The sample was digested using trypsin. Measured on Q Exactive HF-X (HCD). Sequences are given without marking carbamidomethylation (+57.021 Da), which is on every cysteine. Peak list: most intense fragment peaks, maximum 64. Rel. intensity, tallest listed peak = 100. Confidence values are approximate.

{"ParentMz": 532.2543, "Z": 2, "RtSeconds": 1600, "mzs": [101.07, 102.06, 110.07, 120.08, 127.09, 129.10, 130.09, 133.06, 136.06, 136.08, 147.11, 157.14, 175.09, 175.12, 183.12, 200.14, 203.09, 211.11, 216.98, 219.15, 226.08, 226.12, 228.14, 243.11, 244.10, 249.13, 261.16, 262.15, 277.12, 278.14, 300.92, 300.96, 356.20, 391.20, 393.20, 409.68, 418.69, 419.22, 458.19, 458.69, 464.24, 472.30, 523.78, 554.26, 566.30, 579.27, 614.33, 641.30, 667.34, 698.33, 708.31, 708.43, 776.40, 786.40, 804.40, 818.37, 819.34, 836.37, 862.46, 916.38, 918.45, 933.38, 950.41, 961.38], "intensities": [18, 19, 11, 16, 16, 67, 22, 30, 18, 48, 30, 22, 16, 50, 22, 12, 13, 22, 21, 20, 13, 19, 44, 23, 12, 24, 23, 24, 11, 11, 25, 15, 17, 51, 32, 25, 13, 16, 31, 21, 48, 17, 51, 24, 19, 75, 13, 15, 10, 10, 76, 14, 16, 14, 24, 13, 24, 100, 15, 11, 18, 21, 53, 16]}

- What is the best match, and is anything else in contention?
  INQEDAMSR
Confidence: very high, 99%

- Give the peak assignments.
  y1+ (175.12), y2+ (262.15), y3+ (393.20), y4+ (464.24), y5+ (579.27), y6+ (708.31), y7+ (836.37), y7++ (418.69), y8+ (950.41), b2+ (228.14), b3+ (356.20), y7-NH3+ (819.34), y7-H2O++ (409.68), y8-NH3+ (933.38), b2-NH3+ (211.11), a2+ (200.14), Q immonium (101.07), E immonium (102.06)

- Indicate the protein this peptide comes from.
  histidine kinase (walK, A0A1D2K437, Brochothrix thermosphacta), residues 307 to 315.

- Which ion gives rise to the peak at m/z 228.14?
  That's b2+ at m/z 228.14, in other words the first 2 residues (IN), charge 1+.

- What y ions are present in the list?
  y1, y2, y3, y4, y5, y6, y7 and y8.